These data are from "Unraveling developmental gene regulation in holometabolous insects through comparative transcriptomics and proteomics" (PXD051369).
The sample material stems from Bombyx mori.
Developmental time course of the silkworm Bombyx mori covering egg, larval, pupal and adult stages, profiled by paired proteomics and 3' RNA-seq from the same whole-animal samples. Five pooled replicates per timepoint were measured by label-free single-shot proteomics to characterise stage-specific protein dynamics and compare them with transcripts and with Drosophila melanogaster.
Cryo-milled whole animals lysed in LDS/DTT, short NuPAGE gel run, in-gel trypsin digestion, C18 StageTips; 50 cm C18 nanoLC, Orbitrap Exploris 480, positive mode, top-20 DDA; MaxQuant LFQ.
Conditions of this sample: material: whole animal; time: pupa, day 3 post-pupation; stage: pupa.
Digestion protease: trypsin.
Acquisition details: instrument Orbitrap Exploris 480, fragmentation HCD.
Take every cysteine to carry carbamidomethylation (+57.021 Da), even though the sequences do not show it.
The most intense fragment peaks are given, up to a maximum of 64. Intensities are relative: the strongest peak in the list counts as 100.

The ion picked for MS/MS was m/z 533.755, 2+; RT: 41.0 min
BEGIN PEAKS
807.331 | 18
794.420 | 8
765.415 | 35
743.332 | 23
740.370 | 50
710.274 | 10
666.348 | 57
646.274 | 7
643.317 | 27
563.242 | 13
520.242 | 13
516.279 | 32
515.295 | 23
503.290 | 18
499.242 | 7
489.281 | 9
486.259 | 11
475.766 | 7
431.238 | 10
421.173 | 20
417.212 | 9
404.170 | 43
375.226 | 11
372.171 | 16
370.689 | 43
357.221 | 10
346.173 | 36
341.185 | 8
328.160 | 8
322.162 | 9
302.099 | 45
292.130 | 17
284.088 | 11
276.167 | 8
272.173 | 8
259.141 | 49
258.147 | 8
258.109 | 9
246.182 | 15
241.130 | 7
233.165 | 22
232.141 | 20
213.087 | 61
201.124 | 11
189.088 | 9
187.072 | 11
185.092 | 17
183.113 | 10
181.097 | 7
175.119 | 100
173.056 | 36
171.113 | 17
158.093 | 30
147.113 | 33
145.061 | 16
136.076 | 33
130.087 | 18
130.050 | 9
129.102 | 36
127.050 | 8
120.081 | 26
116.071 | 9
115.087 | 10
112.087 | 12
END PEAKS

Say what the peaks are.
y1 +K: 147.113
y2 +V: 246.182
y3 +E: 375.226
y5 +YQ: 666.348
y6 +V: 765.415
b2 +DG: 173.056
b3 +E: 302.099
y1-H2O: 129.102
y1-NH3: 130.087
y4-NH3: 486.259
b3-H2O: 284.088
a2: 145.061
int YQE: 421.173
int EVYQ: 520.242
immonium Y: 136.076

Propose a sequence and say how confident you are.
DGEVYQEVK, almost certain, 99%

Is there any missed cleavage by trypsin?
Zero missed sites.

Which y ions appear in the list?
y1, y2, y3, y5 and y6.